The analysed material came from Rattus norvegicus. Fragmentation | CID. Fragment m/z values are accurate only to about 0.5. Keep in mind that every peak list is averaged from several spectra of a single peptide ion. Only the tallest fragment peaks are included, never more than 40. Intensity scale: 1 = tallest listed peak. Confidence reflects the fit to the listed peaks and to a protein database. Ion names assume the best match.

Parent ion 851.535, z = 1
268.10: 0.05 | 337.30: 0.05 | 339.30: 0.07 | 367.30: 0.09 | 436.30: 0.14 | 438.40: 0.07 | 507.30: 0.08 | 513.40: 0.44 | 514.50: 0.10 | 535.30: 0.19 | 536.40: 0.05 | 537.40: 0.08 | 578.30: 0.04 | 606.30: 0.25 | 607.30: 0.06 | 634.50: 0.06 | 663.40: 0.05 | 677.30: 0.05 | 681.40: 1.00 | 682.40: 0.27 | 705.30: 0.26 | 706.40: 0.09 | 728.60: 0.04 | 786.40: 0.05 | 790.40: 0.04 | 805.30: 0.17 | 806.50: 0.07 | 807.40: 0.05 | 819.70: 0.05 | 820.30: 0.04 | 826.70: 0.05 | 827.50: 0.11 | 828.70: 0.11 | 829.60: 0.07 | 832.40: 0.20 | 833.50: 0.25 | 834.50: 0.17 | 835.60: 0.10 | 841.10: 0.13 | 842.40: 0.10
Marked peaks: y5 at 513.40, y7 +PA at 681.40, b5 at 436.30, b6 +A at 507.30, b7 +V at 606.30, b8 +V at 705.30, p-H2O at 833.50, y5 isotope at 514.50, b7 isotope at 607.30, y7 isotope at 682.40, b8 isotope at 706.40
Sequences that fit:
#1 VAPAPAVVK - 99%
Elemental formula: C40H70N10O10; Theoretical neutral mass: 850.5276 Da; Cleavages seen: 6 of 8; Source protein: Large ribosomal subunit protein eL8 (Rpl7a, P62425); Species: Rattus norvegicus; Order taken from the database: V1-A2, P3-A4